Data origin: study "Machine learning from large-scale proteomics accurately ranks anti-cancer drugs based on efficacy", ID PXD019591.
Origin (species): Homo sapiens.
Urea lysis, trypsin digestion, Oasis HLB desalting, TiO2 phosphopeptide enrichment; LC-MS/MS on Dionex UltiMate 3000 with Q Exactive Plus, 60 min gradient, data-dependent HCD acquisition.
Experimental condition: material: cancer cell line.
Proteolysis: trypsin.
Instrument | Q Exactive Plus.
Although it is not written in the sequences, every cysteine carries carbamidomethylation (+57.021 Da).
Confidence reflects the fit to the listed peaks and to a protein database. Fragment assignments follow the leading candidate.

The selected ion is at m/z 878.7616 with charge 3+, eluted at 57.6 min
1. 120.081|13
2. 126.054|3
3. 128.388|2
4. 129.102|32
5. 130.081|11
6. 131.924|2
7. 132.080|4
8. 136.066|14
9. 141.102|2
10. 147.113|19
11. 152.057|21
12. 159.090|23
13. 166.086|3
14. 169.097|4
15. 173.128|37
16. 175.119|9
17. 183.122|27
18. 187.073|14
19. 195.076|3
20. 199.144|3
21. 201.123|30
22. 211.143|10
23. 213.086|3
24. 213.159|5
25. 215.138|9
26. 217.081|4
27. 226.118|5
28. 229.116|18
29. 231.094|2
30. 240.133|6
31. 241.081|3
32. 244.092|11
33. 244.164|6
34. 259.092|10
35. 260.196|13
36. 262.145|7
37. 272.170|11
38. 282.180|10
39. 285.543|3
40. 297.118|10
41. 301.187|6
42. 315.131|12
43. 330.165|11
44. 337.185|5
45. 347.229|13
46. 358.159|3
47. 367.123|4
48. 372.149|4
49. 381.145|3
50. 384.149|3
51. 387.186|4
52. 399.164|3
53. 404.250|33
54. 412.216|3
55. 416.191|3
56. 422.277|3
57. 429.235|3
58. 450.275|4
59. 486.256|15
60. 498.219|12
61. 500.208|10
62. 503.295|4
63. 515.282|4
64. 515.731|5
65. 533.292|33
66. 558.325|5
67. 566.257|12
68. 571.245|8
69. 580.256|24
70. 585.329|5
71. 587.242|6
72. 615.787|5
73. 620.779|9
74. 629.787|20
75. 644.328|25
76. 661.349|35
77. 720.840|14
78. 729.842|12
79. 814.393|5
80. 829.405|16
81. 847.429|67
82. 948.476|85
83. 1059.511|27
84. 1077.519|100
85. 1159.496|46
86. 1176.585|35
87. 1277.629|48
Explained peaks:
| m/z | ion |
|---|---|
| 129.102 | y1-H2O |
| 147.113 | y1 |
| 159.090 | Imm-W |
| 173.128 | int(VT-CO) |
| 187.073 | b2 |
| 199.144 | int(VV) |
| 201.123 | int(VT) |
| 229.116 | int(EV) |
| 241.081 | int(EE-H2O) |
| 244.092 | int(DQ) |
| 259.092 | int(EE) |
| 260.196 | y2 |
| 297.118 | b3-H2O |
| 315.131 | b3 |
| 330.165 | int(TVE) |
| 347.229 | y3 |
| 358.159 | int(EEV) |
| 372.149 | b4 |
| 387.186 | int(KEE) |
| 404.250 | y4 |
| 416.191 | int(TWQ) |
| 429.235 | int(EVVT) |
| 486.256 | int(KEEV) |
| 500.208 | b5 |
| 515.282 | y5-H2O |
| 515.731 | b9++ |
| 533.292 | y5 |
| 571.245 | b10-H2O++ |
| 580.256 | b10++ |
| 587.242 | b6 |
| 620.779 | b11-H2O++ |
| 629.787 | b11++ |
| 644.328 | y6-NH3 |
| 661.349 | y6 |
| 720.840 | b13-H2O++ |
| 729.842 | b13++ |
| 847.429 | y7 |
| 948.476 | y8 |
| 1059.511 | y9-H2O |
| 1077.519 | y9 |
| 1159.496 | b10 |
| 1176.585 | y10 |
| 1277.629 | y11 |
Call: ADQGQSWKEEVVTVETWQEGSLK
Assignment confidence: 99%
Error: +0.8 ppm | Share of listed intensity explained: 76% | Bonds covered: 19 of 22 | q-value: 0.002 | Protein: Glutathione S-transferase P (GSTP1, P09211) | Position in protein: 23-45 | Termini: one end was not made by the enzyme | Stretches of unproven order: A1-D2, W7-E9